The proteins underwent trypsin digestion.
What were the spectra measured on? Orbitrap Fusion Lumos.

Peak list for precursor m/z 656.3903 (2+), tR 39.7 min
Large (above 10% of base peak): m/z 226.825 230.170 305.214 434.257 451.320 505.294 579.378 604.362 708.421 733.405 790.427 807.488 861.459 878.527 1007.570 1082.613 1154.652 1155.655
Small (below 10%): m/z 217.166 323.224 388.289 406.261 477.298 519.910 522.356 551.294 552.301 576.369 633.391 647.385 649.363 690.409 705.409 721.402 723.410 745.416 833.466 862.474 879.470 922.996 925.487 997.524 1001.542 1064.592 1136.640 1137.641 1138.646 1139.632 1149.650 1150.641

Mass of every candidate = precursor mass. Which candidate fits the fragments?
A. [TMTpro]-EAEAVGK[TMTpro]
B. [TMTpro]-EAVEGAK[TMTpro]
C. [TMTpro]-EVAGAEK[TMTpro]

Chosen: B ([TMTpro]-EAVEGAK[TMTpro]).

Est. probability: 99%
Annotation:
ion	m/z
y1	451.320
y2	522.356
y3	579.378
y4	708.421
y5	807.488
y6	878.527
b1	434.257
b2	505.294
b3	604.362
b4	733.405
b5	790.427
b6	861.459
y4-H2O	690.409
a1	406.261
a2	477.298
a3	576.369
a4	705.409
a6	833.466
prec-H2O++	647.385
tag ion	305.214